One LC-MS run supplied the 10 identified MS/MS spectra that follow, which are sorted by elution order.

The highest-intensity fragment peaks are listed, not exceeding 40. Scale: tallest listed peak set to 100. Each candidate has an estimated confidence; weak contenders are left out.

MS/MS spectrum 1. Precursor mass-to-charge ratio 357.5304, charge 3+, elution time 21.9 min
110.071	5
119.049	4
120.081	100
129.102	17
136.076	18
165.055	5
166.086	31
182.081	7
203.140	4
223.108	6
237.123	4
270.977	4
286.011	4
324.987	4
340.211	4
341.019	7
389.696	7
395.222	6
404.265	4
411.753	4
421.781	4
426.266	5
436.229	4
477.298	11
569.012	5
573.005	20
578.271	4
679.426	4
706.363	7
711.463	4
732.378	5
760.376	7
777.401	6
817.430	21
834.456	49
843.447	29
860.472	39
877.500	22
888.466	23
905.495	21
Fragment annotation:
m/z 166.086: y1 +F
m/z 237.123: y2 +A
m/z 129.102: b2(2+) +KK
m/z 834.456: b7
m/z 905.495: b8 +A
m/z 817.430: b7-17
m/z 888.466: b8-17
m/z 877.500: a8
m/z 120.081: immonium F
m/z 136.076: immonium Y
Proposed peptide: KKRSYGNAF (90%)
Formula: C48H75N15O13
Calculated monoisotopic mass: 1069.5669 Da
Protein match: Forkhead box protein N2 (FOXN2, P32314)

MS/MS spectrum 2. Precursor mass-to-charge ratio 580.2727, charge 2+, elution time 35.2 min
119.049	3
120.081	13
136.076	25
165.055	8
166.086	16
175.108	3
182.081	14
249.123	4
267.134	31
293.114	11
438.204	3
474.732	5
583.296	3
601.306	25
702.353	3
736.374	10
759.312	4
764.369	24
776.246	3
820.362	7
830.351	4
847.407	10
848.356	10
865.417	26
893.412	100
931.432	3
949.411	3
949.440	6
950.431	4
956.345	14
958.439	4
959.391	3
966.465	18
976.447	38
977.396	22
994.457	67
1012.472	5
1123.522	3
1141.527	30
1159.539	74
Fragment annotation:
m/z 166.086: y1 +F
m/z 267.134: y2 +T
m/z 601.306: b6
m/z 764.369: b7 +Y
m/z 893.412: b8 +E
m/z 994.457: b9 +T
m/z 249.123: y2-18
m/z 583.296: b6-18
m/z 438.204: b8-18(2+)
m/z 976.447: b9-18
m/z 736.374: a7
m/z 865.417: a8
m/z 966.465: a9
m/z 1159.539: precursor
m/z 293.114: internal YE
m/z 120.081: immonium F
m/z 136.076: immonium Y
Proposed peptide: GKRGSDYETF (90%)
Formula: C50H74N14O18
Calculated monoisotopic mass: 1158.5306 Da
Protein match: All-trans-retinol 13,14-reductase (RETSAT, Q6NUM9)

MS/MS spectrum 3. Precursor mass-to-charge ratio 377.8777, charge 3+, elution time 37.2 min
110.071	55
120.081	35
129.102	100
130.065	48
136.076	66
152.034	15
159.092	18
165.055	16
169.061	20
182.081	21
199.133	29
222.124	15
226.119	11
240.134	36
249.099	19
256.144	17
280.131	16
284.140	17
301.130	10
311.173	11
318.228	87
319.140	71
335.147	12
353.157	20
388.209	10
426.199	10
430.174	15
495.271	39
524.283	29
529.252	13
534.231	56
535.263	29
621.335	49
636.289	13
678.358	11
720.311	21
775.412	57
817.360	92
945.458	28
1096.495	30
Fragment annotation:
m/z 524.283: y4
m/z 621.335: y5 +P
m/z 311.173: y5(2+)
m/z 678.358: y6 +G
m/z 775.412: y7 +P
m/z 388.209: y7(2+)
m/z 256.144: b5(2+)
m/z 120.081: immonium F
Proposed peptide: IKDPGPTRTF (90%)
Formula: C51H82N14O15
Calculated monoisotopic mass: 1130.6084 Da
Protein match: TM2 domain-containing protein 3 (TM2D3, Q9BRN9)

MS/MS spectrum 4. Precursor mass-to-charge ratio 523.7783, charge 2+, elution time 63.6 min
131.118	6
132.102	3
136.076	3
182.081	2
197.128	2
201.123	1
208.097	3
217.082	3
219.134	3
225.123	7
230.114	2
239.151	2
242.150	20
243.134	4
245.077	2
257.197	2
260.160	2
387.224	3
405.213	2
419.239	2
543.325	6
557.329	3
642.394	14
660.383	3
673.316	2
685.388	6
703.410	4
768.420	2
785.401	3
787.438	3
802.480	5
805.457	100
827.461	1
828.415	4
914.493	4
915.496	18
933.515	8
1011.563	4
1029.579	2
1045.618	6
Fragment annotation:
m/z 132.102: y1 +L
m/z 219.134: y2 +S
m/z 703.410: y6
m/z 802.480: y7 +V
m/z 245.077: b2 +DE
m/z 828.415: b7
m/z 201.123: y2-18
m/z 914.493: y8-17
m/z 217.082: a2
Proposed peptide: DEVTRNLSL (90%)
Formula: C43H75N13O17
Calculated monoisotopic mass: 1045.5404 Da
Protein match: [Pyruvate dehydrogenase [acetyl-transferring]]-phosphatase 2, mitochondrial (PDP2, Q9P2J9)
Probably mixed in: LQYVRPSAL, 2+, precursor 523.80. Ions: b2 242.150, y4 387.224, b3 405.213, y5 543.325, y6 642.394, b5 660.383, y7 805.457, y8 933.515

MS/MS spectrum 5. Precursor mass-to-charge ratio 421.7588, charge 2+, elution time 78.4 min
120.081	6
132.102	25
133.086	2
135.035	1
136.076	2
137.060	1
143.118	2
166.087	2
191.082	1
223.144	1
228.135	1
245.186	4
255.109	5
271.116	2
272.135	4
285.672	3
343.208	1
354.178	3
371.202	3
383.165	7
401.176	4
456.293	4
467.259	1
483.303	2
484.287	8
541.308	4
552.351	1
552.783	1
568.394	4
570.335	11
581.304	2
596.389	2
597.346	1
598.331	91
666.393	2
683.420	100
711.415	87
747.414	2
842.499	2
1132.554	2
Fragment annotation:
m/z 132.102: y1 +L
m/z 245.186: y2 +L
m/z 272.135: b2 +DR
m/z 371.202: b3 +V
m/z 484.287: b4 +I
m/z 541.308: b5 +G
m/z 598.331: b6 +G
m/z 711.415: b7 +L
m/z 255.109: b2-17
m/z 354.178: b3-17
m/z 467.259: b4-17
m/z 581.304: b6-17
m/z 343.208: a3
m/z 456.293: a4
m/z 570.335: a6
m/z 683.420: a7
m/z 228.135: internal IGG
Proposed peptide: DRVIGGLL (99%)
Formula: C37H67N11O11
Calculated monoisotopic mass: 841.5022 Da
Protein match: Collagen alpha-3(VI) chain (COL6A3, P12111)

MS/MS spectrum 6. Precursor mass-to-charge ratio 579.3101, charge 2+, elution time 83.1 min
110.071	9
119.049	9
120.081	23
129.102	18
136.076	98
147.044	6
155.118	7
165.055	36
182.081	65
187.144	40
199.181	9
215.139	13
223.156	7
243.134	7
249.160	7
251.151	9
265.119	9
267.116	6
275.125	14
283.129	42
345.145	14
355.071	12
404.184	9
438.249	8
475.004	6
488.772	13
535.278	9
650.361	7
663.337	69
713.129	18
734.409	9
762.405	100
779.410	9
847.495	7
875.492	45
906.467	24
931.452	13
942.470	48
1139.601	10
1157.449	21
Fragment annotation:
m/z 182.081: y1 +Y
m/z 283.129: y2 +T
m/z 275.125: b2 +HH
m/z 535.278: b4 +FL
m/z 663.337: b5 +Q
m/z 762.405: b6 +V
m/z 875.492: b7 +L
m/z 438.249: b7(2+)
m/z 488.772: b8(2+) +T
m/z 265.119: y2-18
m/z 404.184: b3-18
m/z 734.409: a6
m/z 847.495: a7
m/z 187.144: internal LT-28
m/z 215.139: internal LT
m/z 110.071: immonium H
m/z 120.081: immonium F
m/z 136.076: immonium Y
Proposed peptide: HHFLQVLTY (99%)
Formula: C56H80N14O13
Calculated monoisotopic mass: 1156.6029 Da
Protein match: Protein timeless homolog (TIMELESS, Q9UNS1)

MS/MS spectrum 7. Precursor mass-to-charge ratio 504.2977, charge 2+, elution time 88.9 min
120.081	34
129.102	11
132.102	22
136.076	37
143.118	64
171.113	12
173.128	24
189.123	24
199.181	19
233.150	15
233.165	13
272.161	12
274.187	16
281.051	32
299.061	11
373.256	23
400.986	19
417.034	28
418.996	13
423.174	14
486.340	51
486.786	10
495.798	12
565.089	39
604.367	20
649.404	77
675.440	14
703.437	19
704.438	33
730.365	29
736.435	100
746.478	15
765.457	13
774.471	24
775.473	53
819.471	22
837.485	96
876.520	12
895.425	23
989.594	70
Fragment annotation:
m/z 274.187: y2 +RV
m/z 373.256: y3 +V
m/z 486.340: y4 +L
m/z 649.404: y5 +Y
m/z 736.435: y6 +S
m/z 837.485: y7 +T
m/z 171.113: b2 +GL
m/z 272.161: b3 +T
m/z 819.471: y7-18
m/z 143.118: a2
m/z 136.076: immonium Y
Proposed peptide: GLTSYLVRV (99%)
Formula: C46H78N12O13
Calculated monoisotopic mass: 1006.5811 Da
Protein match: Neutrophil gelatinase-associated lipocalin (LCN2, P80188)

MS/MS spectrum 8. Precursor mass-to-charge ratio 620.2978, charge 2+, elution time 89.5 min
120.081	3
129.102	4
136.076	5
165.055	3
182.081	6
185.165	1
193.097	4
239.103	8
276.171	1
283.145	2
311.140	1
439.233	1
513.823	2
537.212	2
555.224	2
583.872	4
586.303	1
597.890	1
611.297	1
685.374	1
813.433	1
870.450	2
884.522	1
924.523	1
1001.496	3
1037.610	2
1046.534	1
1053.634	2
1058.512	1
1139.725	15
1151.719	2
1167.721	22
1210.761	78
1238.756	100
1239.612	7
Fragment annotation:
m/z 182.081: y1 +Y
m/z 239.103: y2 +G
m/z 555.224: y5 +QGM
m/z 276.171: b2 +FK
m/z 439.233: b3 +Y
m/z 586.303: b4 +F
m/z 685.374: b5 +V
m/z 813.433: b6 +Q
m/z 870.450: b7 +G
m/z 1001.496: b8 +M
m/z 1058.512: b9 +G
m/z 611.297: precursor-18(2+)
m/z 120.081: immonium F
m/z 136.076: immonium Y
Proposed peptide: FKYFVQGMGY (90%)
Formula: C61H82N12O14S
Calculated monoisotopic mass: 1238.5794 Da
Protein match: Protein NDRG1 (NDRG1, Q92597)

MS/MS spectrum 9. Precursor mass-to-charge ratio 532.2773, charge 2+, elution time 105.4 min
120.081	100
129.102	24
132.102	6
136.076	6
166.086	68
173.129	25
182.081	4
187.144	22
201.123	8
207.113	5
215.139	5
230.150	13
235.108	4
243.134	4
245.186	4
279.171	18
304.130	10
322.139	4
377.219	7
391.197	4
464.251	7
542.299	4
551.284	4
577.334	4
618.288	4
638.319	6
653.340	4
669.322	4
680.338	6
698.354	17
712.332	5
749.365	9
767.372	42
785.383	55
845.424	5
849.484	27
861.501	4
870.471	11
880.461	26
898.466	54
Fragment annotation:
m/z 166.086: y1 +F
m/z 279.171: y2 +L
m/z 230.150: b2 +TK
m/z 377.219: b3 +F
m/z 464.251: b4 +S
m/z 551.284: b5 +S
m/z 698.354: b6 +F
m/z 785.383: b7 +S
m/z 898.466: b8 +L
m/z 669.322: y6-18
m/z 680.338: b6-18
m/z 767.372: b7-18
m/z 880.461: b8-18
m/z 870.471: a8
m/z 173.129: internal SL-28
m/z 201.123: internal SL
m/z 207.113: internal FS-28
m/z 235.108: internal FS
m/z 304.130: internal FSS-18
m/z 322.139: internal FSS
m/z 120.081: immonium F
Proposed peptide: TKFSSFSLF (99%)
Formula: C52H74N10O14
Calculated monoisotopic mass: 1062.5386 Da
Protein match: Granzyme K (GZMK, P49863)

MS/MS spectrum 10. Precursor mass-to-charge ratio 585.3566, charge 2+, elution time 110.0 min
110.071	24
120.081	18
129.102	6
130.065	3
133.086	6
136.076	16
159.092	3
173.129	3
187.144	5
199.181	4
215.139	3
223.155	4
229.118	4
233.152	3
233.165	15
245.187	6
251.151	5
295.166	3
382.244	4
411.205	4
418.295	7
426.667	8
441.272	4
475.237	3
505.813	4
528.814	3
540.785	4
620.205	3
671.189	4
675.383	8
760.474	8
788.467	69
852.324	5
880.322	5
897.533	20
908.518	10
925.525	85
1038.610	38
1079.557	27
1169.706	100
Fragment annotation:
m/z 245.187: y2 +LL
m/z 382.244: y3 +H
m/z 675.383: b5
m/z 788.467: b6 +L
m/z 925.525: b7 +H
m/z 1038.610: b8 +L
m/z 760.474: a6
m/z 897.533: a7
m/z 1169.706: precursor
m/z 223.155: internal LH-28
m/z 251.151: internal LH
m/z 110.071: immonium H
m/z 136.076: immonium Y
Proposed peptide: ERYLLLHLL (90%)
Formula: C56H92N14O13
Calculated monoisotopic mass: 1168.6968 Da
Protein match: Serine/threonine-protein kinase tousled-like 1 (TLK1, Q9UKI8)

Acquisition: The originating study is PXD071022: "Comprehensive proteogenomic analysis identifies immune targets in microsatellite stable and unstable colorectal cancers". The specimen is from Homo sapiens. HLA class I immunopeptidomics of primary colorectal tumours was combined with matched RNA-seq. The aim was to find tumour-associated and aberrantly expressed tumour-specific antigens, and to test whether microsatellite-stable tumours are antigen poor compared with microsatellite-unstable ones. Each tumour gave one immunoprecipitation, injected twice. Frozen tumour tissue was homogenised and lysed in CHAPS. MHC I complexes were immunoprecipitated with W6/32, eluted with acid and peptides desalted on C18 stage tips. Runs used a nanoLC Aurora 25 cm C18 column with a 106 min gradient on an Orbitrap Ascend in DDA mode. The sample: material: primary tumor tissue (colon); clinical group: colorectal adenocarcinoma; extract: HLA class I peptides (W6/32 immunoprecipitation). Peptides analyzed as is, no protease digest. The instrument used was Orbitrap Ascend.